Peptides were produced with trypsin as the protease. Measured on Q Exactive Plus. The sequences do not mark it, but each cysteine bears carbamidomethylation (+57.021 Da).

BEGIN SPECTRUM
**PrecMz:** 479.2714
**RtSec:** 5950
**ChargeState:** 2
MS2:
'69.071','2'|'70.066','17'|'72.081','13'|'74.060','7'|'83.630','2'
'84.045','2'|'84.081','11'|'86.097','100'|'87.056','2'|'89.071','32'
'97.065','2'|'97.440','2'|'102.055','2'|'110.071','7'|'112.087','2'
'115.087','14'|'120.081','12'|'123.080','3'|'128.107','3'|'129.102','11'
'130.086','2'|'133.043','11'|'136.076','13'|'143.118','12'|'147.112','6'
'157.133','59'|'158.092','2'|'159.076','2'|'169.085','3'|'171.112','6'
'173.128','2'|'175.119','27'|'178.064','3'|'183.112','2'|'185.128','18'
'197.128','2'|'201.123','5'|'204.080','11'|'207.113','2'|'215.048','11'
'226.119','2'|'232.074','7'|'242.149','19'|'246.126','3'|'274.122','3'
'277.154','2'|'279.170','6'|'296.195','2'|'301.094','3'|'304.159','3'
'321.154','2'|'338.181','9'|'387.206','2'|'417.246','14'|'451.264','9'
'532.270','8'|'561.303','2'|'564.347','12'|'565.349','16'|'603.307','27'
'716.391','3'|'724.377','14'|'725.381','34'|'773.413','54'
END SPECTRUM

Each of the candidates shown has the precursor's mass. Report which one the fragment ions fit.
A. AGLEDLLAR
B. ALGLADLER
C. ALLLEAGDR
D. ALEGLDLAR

B, peptide ALGLADLER. Number of matched b and y ions: 3 for A, 10 for B, 5 for C and 4 for D.

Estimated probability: 99%
Fragment ions: 84.05 = imm E-18, 86.10 = imm L/I, 102.06 = imm E, 112.09 = imm R-17, 143.12 = internal-LG-28, 157.13 = a2, 158.09 = y1-17, 171.11 = internal-LG, 175.12 = y1, 185.13 = b2, 242.15 = b3, 304.16 = y2, 387.21 = y7(2+), 417.25 = y3, 532.27 = y4, 603.31 = y5, 716.39 = y6, 773.41 = y7